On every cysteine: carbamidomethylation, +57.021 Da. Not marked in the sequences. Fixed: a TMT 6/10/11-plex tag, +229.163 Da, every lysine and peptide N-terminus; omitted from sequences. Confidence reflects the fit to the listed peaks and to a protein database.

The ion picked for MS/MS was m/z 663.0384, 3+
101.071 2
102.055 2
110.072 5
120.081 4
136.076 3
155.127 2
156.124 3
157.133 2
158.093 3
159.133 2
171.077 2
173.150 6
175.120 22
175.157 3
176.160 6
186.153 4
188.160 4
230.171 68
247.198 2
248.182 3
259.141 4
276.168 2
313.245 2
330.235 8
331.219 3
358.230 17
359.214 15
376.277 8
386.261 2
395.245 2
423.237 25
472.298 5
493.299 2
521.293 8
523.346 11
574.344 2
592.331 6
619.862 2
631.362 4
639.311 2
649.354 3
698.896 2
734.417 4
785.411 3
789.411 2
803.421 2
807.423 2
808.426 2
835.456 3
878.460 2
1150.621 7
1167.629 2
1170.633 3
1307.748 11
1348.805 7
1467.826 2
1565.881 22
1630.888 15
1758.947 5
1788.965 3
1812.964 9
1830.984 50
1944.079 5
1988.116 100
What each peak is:
175.120: y1
276.168: y2
423.237: y3
639.311: y5
358.230: b1
521.293: b2
592.331: b3
649.354: b4
807.423: b6
878.460: b7
1348.805: b9
158.093: y1-NH3
259.141: y2-NH3
789.411: b6-H2O
330.235: a1
493.299: a2
574.344: int. KTD
101.071: imm(Q)
120.081: imm(F)
136.076: imm(Y)
230.171: whole tag
Possible peptides: {"QYAGTGALKTDFTR": "very strong"}
PTMs: only the fixed ones
Chemical formula: C83[13C]8H145N21[15N]2O26
Mass error: -0.3 ppm
Matched intensity: 36%
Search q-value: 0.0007
Taxon: Homo sapiens
Precursor neutral mass: 1986.093 Da

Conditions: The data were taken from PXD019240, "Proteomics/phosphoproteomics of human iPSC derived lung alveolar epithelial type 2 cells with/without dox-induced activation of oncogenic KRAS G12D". Sampled organism(s): Homo sapiens. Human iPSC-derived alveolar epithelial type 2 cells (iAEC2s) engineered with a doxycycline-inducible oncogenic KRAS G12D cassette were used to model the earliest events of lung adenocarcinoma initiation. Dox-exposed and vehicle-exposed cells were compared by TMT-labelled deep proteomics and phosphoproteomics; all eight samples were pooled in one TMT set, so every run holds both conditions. Recorded for this sample: strain: iPSC line with NKX2-1 GFP and SFTPC tdTomato reporters; material: iPSC-derived alveolar epithelial type 2 cells; genotype: doxycycline-inducible KRAS G12D in AAVS1; extract: whole proteome; tmt mix: doxycycline vs vehicle. The protease used was trypsin. Recorded on Q Exactive HF-X. Peaks come from MaxQuant's processed lists, in which most multiply charged fragments are given as 1+.